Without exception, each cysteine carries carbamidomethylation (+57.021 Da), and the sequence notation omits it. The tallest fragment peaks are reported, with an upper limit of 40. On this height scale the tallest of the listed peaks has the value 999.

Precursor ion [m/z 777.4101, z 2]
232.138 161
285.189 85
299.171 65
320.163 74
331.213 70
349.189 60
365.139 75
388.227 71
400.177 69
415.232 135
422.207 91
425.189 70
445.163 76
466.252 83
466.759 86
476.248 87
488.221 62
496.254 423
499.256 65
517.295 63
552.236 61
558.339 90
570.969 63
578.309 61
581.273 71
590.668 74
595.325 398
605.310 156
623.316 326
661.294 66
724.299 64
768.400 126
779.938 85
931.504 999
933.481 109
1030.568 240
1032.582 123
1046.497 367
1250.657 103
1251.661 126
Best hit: FGVGYVPFENLVGR, 0.90
Mods: none; Formula: C74H108N18O19; Monoisotopic mass: 1552.8038 Da; Matched intensity: 54%; Bond coverage: 6 of 13; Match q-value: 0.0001; Protein: Signal peptidase I (BruAb1_0677, Q57E82); Measured neutral mass: 1552.806 Da; Residues whose order the peaks leave open: F1-V3, G4-Y5, P7-E9, N10-L11, G13-R14
Annotated peaks: y2 = 232.14; internal-VGY = 320.16; y3 = 331.21; y8²⁺ = 466.25; y8²⁺ M+1 = 466.76; y5 = 558.34; a6 = 595.33; b6-H2O = 605.31; b6 = 623.32; precursor-H2O²⁺ = 768.40; y8 = 931.50; y9 = 1030.57; y11 = 1250.66; y11 M+1 = 1251.66

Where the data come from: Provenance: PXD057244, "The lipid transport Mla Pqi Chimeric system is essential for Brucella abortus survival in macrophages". This sample is of Brucella abortus origin. Experimental condition: material: cell lysate; extract: Strep-tag affinity pull-down of MpcA (MagStrep XT beads). Enzyme used for proteolysis: trypsin. The spectra were recorded on timsTOF Pro.